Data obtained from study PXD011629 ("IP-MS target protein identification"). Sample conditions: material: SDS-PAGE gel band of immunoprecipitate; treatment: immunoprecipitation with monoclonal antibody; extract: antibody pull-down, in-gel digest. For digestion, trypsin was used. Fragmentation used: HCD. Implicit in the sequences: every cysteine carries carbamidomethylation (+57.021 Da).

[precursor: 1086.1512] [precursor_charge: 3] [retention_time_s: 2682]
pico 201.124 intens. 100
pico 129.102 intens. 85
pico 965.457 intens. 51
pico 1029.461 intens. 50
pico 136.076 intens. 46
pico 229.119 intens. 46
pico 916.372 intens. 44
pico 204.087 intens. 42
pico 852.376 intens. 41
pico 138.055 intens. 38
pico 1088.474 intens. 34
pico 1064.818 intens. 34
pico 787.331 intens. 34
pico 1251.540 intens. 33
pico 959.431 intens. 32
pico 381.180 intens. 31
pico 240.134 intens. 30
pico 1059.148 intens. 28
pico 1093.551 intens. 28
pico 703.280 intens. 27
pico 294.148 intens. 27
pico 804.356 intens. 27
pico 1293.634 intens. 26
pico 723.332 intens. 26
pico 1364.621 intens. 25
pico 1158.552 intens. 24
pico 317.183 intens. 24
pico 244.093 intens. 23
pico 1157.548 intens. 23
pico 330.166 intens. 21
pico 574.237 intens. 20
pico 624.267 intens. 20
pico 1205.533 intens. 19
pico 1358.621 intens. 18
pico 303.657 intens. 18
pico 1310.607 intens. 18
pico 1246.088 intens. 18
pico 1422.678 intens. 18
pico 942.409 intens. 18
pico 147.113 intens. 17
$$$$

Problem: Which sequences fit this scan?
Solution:
  DLTDEEKQEYLNEYEAEKIEYNESM[Oxidation]K (prob. 99%)

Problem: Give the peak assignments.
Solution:
mz,ion
201.124,a2
129.102,y1-H2O
965.457,y8-CH4SO
1029.461,y8
136.076,Imm-Y
229.119,b2
916.372,y7
852.376,y7-CH4SO
1088.474,b9
1064.818,parent-CH4SO+++
787.331,y6
1251.540,b10
959.431,b8
381.180,y3
1093.551,y9-CH4SO
703.280,b6
294.148,y2
804.356,b13++
1293.634,y11-CH4SO
723.332,y6-CH4SO
1364.621,b11
1158.552,y9 M+1
317.183,y3-CH4SO
244.093,int NE
1157.548,y9
330.166,b3
574.237,b5
624.267,y5
1422.678,y12-CH4SO
942.409,b8-NH3
147.113,y1

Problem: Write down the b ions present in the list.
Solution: b2, b3, b5, b6, b8, b9, b10, b11 and b13.

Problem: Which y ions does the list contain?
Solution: y1, y2, y3, y5, y6, y7, y8 and y9.

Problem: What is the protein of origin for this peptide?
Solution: SWI/SNF-related matrix-associated actin-dependent regulator of chromatin subfamily E member 1 (SMARCE1, Q969G3, Homo sapiens), residues 106 to 131.

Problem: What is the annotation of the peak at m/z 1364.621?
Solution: m/z 1364.621 is due to b11, that is, the first 11 residues (DLTDEEKQEYL), charge 1+.